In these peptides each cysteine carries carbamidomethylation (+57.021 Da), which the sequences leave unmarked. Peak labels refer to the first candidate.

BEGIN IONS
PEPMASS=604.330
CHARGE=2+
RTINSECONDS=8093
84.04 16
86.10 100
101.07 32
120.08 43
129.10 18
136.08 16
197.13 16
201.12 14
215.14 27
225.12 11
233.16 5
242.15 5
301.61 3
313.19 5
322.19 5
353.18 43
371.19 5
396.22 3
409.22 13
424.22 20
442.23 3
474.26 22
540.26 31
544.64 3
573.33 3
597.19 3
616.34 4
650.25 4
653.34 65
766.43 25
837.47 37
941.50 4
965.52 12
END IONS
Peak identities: 84.04 = imm(E-H2O) | 86.10 = imm(L/I) | 101.07 = imm(Q) | 120.08 = imm(F) | 215.14 = a2 | 225.12 = b2-H2O | 242.15 = int. LQ | 313.19 = int. LQA | 322.19 = y2 | 353.18 = b3-H2O | 371.19 = b3 | 409.22 = y3 | 424.22 = b4-H2O | 442.23 = b4 | 474.26 = y8-H2O(2+) | 540.26 = y4 | 653.34 = y5 | 766.43 = y6 | 837.47 = y7 | 965.52 = y8
Best hit: ELQAILMSFR
Reliability: 99%
Modifications: none
Formula: C54H90N14O15S
Calculated monoisotopic mass: 1206.6431 Da
Backbone bonds with an ion: 7 of 9
Protein's organism: Caenorhabditis elegans
Measured neutral mass: 1206.645 Da
Stretches of unproven order: E1-L2, F9-R10

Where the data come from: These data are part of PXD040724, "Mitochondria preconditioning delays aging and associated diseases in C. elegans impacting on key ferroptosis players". The sample under study is from Caenorhabditis elegans. Recorded for this sample: material: whole worms; extract: tryptic digest of worm lysate. Enzymatic digestion was performed using trypsin. Spectrometer: Q Exactive.